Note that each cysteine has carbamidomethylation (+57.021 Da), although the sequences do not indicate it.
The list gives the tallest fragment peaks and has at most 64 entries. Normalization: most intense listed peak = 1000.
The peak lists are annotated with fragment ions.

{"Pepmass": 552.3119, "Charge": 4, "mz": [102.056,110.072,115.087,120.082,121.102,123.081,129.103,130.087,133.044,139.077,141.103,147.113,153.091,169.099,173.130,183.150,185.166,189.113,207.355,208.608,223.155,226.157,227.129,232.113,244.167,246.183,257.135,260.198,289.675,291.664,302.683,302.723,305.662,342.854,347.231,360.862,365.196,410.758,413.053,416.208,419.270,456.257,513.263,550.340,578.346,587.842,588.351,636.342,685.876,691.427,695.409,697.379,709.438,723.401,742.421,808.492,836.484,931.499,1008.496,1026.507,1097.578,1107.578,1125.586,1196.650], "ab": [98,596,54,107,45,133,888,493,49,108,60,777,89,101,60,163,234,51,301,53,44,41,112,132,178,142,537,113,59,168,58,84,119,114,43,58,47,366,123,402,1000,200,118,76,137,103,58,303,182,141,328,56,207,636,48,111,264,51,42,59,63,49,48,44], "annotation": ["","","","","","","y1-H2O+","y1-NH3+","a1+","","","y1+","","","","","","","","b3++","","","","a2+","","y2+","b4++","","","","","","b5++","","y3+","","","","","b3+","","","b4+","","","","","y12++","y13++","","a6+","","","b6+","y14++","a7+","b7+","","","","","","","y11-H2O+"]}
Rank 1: CVRPPIIVGDISRPAPMTVK
Match probability: 99%
Not ruled out: none found
Mods: only the fixed ones
Monoisotopic mass: 2205.2126 Da
Precursor error: +2.7 ppm
Explained intensity: 48%
Cleavages seen: 9 of 19
Protein: 5-methyltetrahydropteroyltriglutamate--homocysteine S-methyltransferase (met-8, Q1K5P6)
Position in protein: 526-545
Taxon: Neurospora crassa
Measured neutral mass: 2205.218 Da

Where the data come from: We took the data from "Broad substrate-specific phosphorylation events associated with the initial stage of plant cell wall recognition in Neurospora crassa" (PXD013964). Sample species: Neurospora crassa. The sample: strain: FGSC 2489; genotype: wild type; medium: Vogel's salts, pre-grown on 2% sucrose; treatment: glucomannodextrins; dose: 2 mM; time: 2 minute; extract: IMAC phosphopeptide enrichment. The peptides come from proteins digested with trypsin. The instrument in this experiment was Q Exactive.